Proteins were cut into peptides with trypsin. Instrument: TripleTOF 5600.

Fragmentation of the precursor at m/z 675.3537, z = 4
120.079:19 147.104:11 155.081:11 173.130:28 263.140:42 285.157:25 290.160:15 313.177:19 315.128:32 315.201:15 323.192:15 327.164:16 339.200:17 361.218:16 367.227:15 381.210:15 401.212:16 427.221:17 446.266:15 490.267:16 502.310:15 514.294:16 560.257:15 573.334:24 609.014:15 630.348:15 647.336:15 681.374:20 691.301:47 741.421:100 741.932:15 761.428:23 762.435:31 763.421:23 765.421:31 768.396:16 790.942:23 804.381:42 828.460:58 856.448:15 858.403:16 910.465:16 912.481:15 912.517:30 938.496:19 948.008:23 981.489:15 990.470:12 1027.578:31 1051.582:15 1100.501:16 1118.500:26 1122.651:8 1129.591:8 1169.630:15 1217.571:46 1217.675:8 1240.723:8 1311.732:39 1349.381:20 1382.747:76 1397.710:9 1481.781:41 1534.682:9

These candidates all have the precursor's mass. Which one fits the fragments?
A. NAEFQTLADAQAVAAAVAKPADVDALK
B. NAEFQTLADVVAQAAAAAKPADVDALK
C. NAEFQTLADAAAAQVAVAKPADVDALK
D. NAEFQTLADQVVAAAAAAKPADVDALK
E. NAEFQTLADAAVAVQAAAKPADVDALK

D: NAEFQTLADQVVAAAAAAKPADVDALK. b and y ions with a match: 10 for A, 13 for B, 10 for C, 19 for D and 11 for E.

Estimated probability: 99%
Ions assigned:
120.08,imm F
285.16,AAAA internal
315.13,b3
446.27,y4
490.27,FQTL internal
514.29,y10^2
647.34,y14-H2O^2
691.30,b6
741.42,y16^2
741.93,y16^2 13C
790.94,y17^2
804.38,b7
828.46,y8
858.40,b8-NH3
912.48,y19^2
938.50,y9-H2O
948.01,y20^2
990.47,b9
1027.58,y10
1100.50,b10-H2O
1118.50,b10
1169.63,y12
1217.57,b11
1240.72,y13
1311.73,y14
1382.75,y15
1481.78,y16